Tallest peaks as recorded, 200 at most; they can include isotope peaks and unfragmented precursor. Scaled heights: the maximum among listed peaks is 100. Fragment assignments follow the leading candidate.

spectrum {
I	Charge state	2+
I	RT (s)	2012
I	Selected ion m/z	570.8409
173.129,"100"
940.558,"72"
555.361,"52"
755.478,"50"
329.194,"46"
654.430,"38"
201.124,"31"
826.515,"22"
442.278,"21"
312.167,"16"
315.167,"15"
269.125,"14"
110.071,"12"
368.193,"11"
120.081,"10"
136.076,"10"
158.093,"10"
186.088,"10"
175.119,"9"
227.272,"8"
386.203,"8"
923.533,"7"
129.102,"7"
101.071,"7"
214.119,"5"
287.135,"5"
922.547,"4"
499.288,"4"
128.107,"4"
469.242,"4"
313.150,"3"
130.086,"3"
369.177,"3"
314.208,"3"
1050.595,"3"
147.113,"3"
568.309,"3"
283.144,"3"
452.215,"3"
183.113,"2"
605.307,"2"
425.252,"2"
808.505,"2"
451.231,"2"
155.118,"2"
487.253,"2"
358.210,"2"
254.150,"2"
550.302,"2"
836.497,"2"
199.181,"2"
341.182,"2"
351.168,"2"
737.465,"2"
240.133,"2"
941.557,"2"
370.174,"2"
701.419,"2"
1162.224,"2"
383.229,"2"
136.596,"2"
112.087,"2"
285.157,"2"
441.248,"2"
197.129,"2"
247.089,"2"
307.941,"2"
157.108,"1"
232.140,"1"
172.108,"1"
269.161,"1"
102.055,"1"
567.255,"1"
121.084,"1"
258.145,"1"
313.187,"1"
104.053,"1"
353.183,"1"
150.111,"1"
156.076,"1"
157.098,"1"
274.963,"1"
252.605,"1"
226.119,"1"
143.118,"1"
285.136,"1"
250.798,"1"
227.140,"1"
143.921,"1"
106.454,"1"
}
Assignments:
175.119 y1
232.140 y2
329.194 y3
442.278 y4
555.361 y5
654.430 y6
755.478 y7
826.515 y8
940.558 y9
201.124 b2
315.167 b3
386.203 b4
487.253 b5
157.108 y1-H2O
158.093 y1-NH3
312.167 y3-NH3
425.252 y4-NH3
737.465 y7-H2O
808.505 y8-H2O
922.547 y9-H2O
923.533 y9-NH3
183.113 b2-H2O
368.193 b4-H2O
369.177 b4-NH3
469.242 b5-H2O
568.309 b6-H2O
173.129 a2
358.210 a4
186.088 NA internal
214.119 VN internal
269.125 NAT-H2O internal
285.157 VNA internal
287.135 NAT internal
314.208 TVL internal
112.087 imm(R-NH3)
941.557 y9 M+1
Interpretation: TVNATVLIPGR [99%]
Precursor mass error: +0.9 ppm | Bonds covered: 9 of 10 | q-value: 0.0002 | Neutral mass: 1139.667 Da | Peptide ends: one end was not made by the enzyme | Stretches of unproven order: T1-V2

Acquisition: Protease used: trypsin. MS/MS fragmentation: HCD.